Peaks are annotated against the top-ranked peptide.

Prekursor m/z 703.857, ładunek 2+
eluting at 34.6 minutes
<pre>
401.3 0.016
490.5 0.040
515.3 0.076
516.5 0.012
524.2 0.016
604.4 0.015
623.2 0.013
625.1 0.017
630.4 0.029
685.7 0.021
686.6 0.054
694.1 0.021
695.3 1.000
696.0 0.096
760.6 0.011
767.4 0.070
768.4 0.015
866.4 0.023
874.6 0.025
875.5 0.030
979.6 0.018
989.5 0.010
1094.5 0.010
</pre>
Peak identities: y3 = 401.3; y8(2+) = 490.5; y4 = 515.3; y4 13C = 516.5; y5 = 630.4; precursor-18(2+) = 695.3; y6 = 767.4; y6 13C = 768.4; y7 = 866.4; b8-18 = 874.6; b8-17 = 875.5; b9-17 = 989.5
Putative peptide: QAIDLVHDNPER
Probability: 99%
Formula: C59H95N19O21
Calculated monoisotopic mass: 1405.6950 Da
Matched intensity: 82%
Cleavages seen: 6 of 11
Observed mass: 1405.699 Da

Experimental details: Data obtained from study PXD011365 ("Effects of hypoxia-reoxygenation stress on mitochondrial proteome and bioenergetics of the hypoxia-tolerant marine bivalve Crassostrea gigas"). Biological source: Magallana gigas. Enzyme used for proteolysis: trypsin. Precursor fragmentation: CID. MS2 resolution: low (0.5 m/z tolerance).